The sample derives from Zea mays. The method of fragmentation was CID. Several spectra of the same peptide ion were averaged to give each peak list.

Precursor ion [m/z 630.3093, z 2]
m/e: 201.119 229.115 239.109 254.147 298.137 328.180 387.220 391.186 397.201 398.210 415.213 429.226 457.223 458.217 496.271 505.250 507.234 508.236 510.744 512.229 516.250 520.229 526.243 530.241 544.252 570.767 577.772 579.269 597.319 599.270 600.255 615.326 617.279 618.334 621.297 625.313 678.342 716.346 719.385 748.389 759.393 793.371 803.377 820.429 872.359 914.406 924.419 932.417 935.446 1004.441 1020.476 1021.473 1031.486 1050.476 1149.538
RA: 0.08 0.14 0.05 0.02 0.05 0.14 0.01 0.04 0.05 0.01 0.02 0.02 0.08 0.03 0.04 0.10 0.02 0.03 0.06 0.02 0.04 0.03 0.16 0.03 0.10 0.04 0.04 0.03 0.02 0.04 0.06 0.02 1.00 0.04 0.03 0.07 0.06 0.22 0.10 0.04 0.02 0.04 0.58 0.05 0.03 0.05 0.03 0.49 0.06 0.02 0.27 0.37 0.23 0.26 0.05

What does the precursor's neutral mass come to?
1258.604 Da, found by subtracting 1.00728 from the m/z and multiplying the difference by 2.

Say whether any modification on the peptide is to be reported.
No.

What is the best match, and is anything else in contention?
DIVESVPETDR 0.99

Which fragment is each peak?
391.186 (y3+ +TDR), 520.229 (y4+ +E), 617.279 (y5+ +P), 716.346 (y6+ +V), 803.377 (y7+ +S), 932.417 (y8+ +E), 1031.486 (y9+ +V), 516.250 (y9++), 229.115 (b2+ +DI), 328.180 (b3+ +V), 457.223 (b4+ +E), 544.252 (b5+ +S), 599.270 (y5-H2O+), 600.255 (y5-NH3+), 914.406 (y8-H2O+), 526.243 (b5-H2O+), 625.313 (b6-H2O+), 201.119 (a2+), 429.226 (a4+), 621.297 (precursor-H2O++), 415.213 (int(VESV))

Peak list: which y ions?
y3, y4, y5, y6, y7, y8 and y9.

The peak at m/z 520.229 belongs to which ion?
The annotation at m/z 520.229 is y4+, which stands for the last 4 residues (ETDR), charge 1+.

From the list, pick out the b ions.
b2, b3, b4 and b5.